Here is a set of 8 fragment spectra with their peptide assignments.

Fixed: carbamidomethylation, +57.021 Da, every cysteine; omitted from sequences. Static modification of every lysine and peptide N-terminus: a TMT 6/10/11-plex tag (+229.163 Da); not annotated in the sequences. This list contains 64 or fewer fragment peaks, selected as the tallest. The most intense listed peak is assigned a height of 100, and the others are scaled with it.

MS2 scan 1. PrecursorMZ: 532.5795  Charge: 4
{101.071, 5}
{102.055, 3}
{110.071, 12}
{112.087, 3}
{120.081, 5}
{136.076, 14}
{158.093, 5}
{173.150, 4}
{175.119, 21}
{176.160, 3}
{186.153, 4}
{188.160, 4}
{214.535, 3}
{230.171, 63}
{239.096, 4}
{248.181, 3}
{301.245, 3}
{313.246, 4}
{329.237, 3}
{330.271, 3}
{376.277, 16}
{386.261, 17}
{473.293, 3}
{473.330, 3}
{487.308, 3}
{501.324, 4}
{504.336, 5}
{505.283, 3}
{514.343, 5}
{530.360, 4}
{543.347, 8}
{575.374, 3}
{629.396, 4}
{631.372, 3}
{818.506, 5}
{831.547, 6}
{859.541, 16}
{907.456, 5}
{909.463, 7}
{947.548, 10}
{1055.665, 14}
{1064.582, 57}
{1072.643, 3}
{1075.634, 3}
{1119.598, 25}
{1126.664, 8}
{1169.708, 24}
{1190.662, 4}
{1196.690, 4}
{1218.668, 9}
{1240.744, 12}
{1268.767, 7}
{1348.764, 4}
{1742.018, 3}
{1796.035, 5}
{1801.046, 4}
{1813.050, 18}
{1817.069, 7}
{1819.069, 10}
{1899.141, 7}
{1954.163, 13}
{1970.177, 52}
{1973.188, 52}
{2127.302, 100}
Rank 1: GAKGSPVNALQNKR (90%)
Molecular formula: C84[13C]12H166N25[15N]3O25
Share of listed intensity explained: 38%
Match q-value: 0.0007
Protein: THO complex subunit 2 (THOC2, Q8NI27)
Annotation:
y_1 175.119
y_7 1072.643
y_9 1268.767
b_5 859.541
b_7 1055.665
b_8 1169.708
b_9 1240.744
y_1-NH3 158.093
y_3-NH3 629.396
a_5 831.547
precursor 2127.302
imm(Q) 101.071
imm(R-NH3) 112.087
cleaved tag 230.171

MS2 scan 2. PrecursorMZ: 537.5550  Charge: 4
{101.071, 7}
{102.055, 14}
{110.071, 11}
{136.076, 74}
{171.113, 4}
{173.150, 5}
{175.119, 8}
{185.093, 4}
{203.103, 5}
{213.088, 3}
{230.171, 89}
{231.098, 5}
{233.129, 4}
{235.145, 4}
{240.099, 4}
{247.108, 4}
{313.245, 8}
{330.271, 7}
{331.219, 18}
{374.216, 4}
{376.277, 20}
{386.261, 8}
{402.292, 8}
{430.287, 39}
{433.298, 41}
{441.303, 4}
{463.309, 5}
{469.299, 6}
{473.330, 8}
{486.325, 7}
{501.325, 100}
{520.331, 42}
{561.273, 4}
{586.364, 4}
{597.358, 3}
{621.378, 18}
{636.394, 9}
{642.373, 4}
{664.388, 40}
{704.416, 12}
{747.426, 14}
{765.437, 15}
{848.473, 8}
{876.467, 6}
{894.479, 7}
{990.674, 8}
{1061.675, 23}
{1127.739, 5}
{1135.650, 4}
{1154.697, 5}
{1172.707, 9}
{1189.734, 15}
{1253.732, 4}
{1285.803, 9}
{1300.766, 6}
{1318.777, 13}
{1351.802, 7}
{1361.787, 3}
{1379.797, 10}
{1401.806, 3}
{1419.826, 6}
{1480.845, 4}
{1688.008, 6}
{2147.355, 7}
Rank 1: TVAYTEQKM[Oxidation]TSGK (99%)
Molecular formula: C85[13C]12H162N19[15N]3O29S
Share of listed intensity explained: 80%
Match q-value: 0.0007
Protein: Protein disulfide-isomerase A3 (PDIA3, P30101)
Annotation:
y_1 376.277
y_2 433.298
y_3 520.331
y_4 621.378
y_7 1253.732
b_1 331.219
b_2 430.287
b_3 501.325
b_4 664.388
b_5 765.437
b_6 894.479
b_8 1379.797
y_5-CH4SO 704.416
y_6-CH4SO 1061.675
y_7-CH4SO 1189.734
y_8-CH4SO 1318.777
y_9-CH4SO 1419.826
b_5-H2O 747.426
b_6-H2O 876.467
b_8-H2O 1361.787
a_2 402.292
a_3 473.330
a_4 636.394
a_8 1351.802
int. VA 171.113
int. TE-CO 203.103
int. TE-H2O 213.088
int. TE 231.098
int. QK 486.325
imm(Q) 101.071
imm(E) 102.055
imm(Y) 136.076
cleaved tag 230.171

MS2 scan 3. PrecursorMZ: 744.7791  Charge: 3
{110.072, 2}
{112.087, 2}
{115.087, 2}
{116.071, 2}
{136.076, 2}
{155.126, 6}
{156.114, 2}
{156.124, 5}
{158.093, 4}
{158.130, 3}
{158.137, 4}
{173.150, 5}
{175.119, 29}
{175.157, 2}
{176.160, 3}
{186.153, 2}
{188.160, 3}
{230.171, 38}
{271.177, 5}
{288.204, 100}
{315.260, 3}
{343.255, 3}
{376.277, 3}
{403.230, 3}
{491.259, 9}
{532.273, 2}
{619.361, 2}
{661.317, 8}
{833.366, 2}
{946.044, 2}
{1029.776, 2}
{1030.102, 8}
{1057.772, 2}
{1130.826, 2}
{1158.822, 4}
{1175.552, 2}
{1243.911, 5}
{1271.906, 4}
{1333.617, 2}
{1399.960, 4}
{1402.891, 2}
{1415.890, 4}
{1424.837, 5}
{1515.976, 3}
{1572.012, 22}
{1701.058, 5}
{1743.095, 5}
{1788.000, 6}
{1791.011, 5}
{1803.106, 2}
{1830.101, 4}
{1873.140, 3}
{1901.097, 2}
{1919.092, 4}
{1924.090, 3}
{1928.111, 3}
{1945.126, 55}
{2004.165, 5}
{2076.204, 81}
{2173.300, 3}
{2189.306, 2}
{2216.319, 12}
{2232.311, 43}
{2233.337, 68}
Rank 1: IKKTIQGDEEDLR (99%)
Molecular formula: C89[13C]12H173N22[15N]3O30
Share of listed intensity explained: 56%
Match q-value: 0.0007
Protein: Alpha-soluble NSF attachment protein (NAPA, P54920)
Annotation:
y_1 175.119
y_2 288.204
y_3 403.230
y_4 532.273
y_5 661.317
y_7 833.366
y_10 1175.552
b_1 343.255
b_3 1057.772
b_4 1158.822
b_5 1271.906
b_6 1399.960
b_8 1572.012
b_9 1701.058
b_10 1830.101
b_11 1945.126
y_1-NH3 158.093
y_2-NH3 271.177
b_11-NH3 1928.111
a_1 315.260
a_3 1029.776
a_4 1130.826
a_5 1243.911
precursor 2232.311
imm(R-NH3) 112.087
cleaved tag 230.171

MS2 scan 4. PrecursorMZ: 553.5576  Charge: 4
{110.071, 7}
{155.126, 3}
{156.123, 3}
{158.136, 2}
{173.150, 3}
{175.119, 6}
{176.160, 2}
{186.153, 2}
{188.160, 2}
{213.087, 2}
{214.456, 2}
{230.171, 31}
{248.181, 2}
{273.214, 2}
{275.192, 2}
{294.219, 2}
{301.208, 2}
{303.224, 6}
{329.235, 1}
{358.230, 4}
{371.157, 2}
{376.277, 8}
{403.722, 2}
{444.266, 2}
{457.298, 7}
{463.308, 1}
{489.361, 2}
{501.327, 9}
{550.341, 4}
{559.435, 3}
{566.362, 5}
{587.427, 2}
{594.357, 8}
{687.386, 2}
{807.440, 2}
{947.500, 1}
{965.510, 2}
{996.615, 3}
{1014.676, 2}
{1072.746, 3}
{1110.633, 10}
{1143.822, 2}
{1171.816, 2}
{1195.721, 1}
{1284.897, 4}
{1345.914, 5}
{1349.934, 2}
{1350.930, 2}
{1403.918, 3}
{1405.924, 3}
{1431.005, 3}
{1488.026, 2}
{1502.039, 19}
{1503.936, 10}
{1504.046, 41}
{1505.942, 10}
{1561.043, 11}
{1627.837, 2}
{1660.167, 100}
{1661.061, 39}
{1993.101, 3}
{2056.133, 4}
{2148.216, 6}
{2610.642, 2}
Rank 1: VDGHKDIQM[Oxidation]PDGIRR (90%)
Molecular formula: C88[13C]8H161N27[15N]2O28S
Share of listed intensity explained: 15%
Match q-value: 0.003
Protein: Cytoplasmic dynein 1 heavy chain 1 (DYNC1H1, Q14204)
Annotation:
y_1 175.119
y_4 501.327
b_1 329.235
b_2 444.266
b_6 1110.633
imm(H) 110.071
cleaved tag 230.171

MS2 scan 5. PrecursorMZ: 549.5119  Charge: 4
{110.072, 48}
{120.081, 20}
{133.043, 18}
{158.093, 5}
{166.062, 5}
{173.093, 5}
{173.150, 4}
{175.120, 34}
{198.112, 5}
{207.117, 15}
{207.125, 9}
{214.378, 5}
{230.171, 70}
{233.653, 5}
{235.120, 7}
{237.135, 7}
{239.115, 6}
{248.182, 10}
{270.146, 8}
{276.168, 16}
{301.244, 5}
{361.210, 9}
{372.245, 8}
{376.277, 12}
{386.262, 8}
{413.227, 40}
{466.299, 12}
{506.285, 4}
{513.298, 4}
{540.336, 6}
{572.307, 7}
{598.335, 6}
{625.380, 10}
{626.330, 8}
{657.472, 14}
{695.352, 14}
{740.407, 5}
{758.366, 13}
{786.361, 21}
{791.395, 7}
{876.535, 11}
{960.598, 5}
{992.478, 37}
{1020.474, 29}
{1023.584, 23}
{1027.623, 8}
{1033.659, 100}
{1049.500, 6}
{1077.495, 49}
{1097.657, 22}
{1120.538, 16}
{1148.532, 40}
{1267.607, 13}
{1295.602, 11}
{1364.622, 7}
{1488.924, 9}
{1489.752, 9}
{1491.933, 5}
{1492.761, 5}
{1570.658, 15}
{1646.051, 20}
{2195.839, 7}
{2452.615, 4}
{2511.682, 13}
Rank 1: VHCCPHGAFCDLVHTR (99%)
Molecular formula: C90[13C]4H144N29[15N]O25S3
Share of listed intensity explained: 61%
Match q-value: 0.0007
Protein: Progranulin (GRN, P28799)
Annotation:
y_1 175.120
y_2 276.168
y_3 413.227
y_3^2 207.117
y_5 625.380
y_6 740.407
b_2 466.299
b_2^2 233.653
b_3 626.330
b_4 786.361
b_6 1020.474
b_7 1077.495
b_8 1148.532
b_9 1295.602
b_11 1570.658
y_1-NH3 158.093
y_3-H2O^2 198.112
a_1 301.244
a_3 598.335
a_4 758.366
a_6 992.478
a_7 1049.500
a_8 1120.538
a_9 1267.607
int. PH-CO 207.125
int. PH 235.120
int. VH 237.135
int. HT 239.115
imm(H) 110.072
imm(F) 120.081
imm(C(cam)) 133.043
cleaved tag 230.171

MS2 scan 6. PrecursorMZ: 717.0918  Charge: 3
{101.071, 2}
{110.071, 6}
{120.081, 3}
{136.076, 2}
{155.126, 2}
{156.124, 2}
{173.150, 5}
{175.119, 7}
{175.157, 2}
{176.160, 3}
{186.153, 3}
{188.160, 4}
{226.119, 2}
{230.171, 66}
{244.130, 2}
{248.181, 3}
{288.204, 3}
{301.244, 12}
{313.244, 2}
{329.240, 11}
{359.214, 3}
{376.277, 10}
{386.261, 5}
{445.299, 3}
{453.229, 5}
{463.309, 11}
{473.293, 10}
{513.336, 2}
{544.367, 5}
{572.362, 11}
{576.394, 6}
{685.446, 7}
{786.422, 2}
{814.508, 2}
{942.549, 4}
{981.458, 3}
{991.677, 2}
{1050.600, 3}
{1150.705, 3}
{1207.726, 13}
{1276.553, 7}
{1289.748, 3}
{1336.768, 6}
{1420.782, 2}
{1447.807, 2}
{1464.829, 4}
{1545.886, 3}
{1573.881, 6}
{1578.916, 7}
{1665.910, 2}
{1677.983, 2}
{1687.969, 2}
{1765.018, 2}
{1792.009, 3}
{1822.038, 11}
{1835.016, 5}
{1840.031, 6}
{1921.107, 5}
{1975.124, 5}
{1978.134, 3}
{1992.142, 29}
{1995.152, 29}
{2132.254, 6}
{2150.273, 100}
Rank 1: VGSVLQEGCGKISK (99%)
Molecular formula: C85[13C]12H168N21[15N]3O27S
Share of listed intensity explained: 40%
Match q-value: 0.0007
Protein: Succinate dehydrogenase [ubiquinone] flavoprotein subunit, mitochondrial (SDHA, P31040)
Annotation:
y_1 376.277
y_2 463.309
y_3 576.394
y_6 1150.705
y_7 1207.726
y_8 1336.768
y_9 1464.829
b_1 329.240
b_2 386.261
b_3 473.293
b_4 572.362
b_5 685.446
b_7 942.549
b_11 1573.881
y_9-NH3 1447.807
a_1 301.244
a_3 445.299
a_4 544.367
a_11 1545.886
int. GSV-H2O 226.119
int. GSV 244.130
imm(Q) 101.071
cleaved tag 230.171

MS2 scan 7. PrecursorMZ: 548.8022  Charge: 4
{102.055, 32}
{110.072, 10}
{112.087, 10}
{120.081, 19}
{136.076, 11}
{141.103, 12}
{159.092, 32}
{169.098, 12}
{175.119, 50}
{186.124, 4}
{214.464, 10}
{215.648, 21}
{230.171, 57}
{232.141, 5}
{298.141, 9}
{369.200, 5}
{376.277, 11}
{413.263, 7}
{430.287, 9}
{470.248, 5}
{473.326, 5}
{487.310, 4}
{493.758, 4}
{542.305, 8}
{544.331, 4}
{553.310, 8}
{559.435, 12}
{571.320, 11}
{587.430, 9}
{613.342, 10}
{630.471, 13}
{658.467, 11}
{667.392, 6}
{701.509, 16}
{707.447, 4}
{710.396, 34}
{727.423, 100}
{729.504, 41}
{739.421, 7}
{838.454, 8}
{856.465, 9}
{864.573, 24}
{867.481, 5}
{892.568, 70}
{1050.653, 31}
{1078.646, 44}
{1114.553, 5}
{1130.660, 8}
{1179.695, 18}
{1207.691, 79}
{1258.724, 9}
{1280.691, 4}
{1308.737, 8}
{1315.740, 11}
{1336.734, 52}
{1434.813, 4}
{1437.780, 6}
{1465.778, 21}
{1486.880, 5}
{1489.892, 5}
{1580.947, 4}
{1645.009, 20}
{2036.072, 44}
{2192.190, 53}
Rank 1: KAAYWEEEPAEVRR (99%)
Molecular formula: C93[13C]8H156N24[15N]2O28
Share of listed intensity explained: 80%
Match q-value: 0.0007
Protein: SEC23-interacting protein (SEC23IP, Q9Y6Y8)
Annotation:
y_1 175.119
y_3 430.287
y_3^2 215.648
y_6 727.423
y_7 856.465
y_9 1114.553
b_1 587.430
b_2 658.467
b_3 729.504
b_4 892.568
b_5 1078.646
b_6 1207.691
b_7 1336.734
b_8 1465.778
y_3-NH3 413.263
y_4-NH3 542.305
y_5-NH3 613.342
y_6-NH3 710.396
y_7-H2O 838.454
a_1 559.435
a_2 630.471
a_3 701.509
a_4 864.573
a_5 1050.653
a_6 1179.695
a_7 1308.737
a_8 1437.780
precursor 2192.190
int. PA-CO 141.103
int. PA 169.098
int. EPA 298.141
int. PAEVR 553.310
imm(E) 102.055
imm(R-NH3) 112.087
imm(Y) 136.076
imm(W) 159.092
cleaved tag 230.171

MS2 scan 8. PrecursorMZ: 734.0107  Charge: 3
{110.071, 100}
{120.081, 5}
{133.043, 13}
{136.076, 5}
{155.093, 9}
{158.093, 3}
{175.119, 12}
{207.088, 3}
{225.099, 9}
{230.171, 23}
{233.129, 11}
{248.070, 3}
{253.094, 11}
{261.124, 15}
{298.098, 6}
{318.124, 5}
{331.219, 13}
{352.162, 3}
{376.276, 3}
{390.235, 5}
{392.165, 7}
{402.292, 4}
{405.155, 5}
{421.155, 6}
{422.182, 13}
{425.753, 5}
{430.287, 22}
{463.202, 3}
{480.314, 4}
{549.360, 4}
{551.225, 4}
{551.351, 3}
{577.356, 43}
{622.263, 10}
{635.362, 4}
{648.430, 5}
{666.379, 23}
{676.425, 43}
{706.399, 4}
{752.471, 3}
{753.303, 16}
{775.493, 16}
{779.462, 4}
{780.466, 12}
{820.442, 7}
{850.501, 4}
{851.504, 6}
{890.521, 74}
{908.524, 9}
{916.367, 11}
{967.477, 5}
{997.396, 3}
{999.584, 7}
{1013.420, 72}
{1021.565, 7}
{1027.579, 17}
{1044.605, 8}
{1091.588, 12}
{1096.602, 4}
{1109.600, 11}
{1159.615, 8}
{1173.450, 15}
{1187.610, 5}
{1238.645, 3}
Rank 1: TVFVVDHCPYMAESCR (99%)
Molecular formula: C92[13C]4H147N24[15N]O28S3
Share of listed intensity explained: 80%
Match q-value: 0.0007
Protein: Integrator complex subunit 13 (INTS13, Q9NVM9)
Annotation:
y_1 175.119
y_3 422.182
y_4 551.225
y_5 622.263
y_6 753.303
y_7 916.367
y_8 1013.420
y_9 1173.450
b_1 331.219
b_2 430.287
b_3 577.356
b_4 676.425
b_5 775.493
b_6 890.521
b_7 1027.579
b_8 1187.610
y_1-NH3 158.093
y_2-NH3 318.124
y_3-NH3 405.155
a_2 402.292
a_3 549.360
a_4 648.430
a_7 999.584
a_8 1159.615
int. DH-CO 225.099
int. PY-CO 233.129
int. SC 248.070
int. DH 253.094
int. PY 261.124
int. HC 298.098
int. VDH 352.162
int. PYM 392.165
int. CPY 421.155
int. PYMA 463.202
imm(H) 110.071
imm(F) 120.081
imm(C(cam)) 133.043
imm(Y) 136.076
cleaved tag 230.171

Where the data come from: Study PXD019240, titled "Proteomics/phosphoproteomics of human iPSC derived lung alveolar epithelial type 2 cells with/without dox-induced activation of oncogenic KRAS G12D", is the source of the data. The biological source of the sample is Homo sapiens. The peptides result from digestion with trypsin. The peptides were measured on Q Exactive HF-X. Peaks come from MaxQuant's processed lists, in which most multiply charged fragments are given as 1+.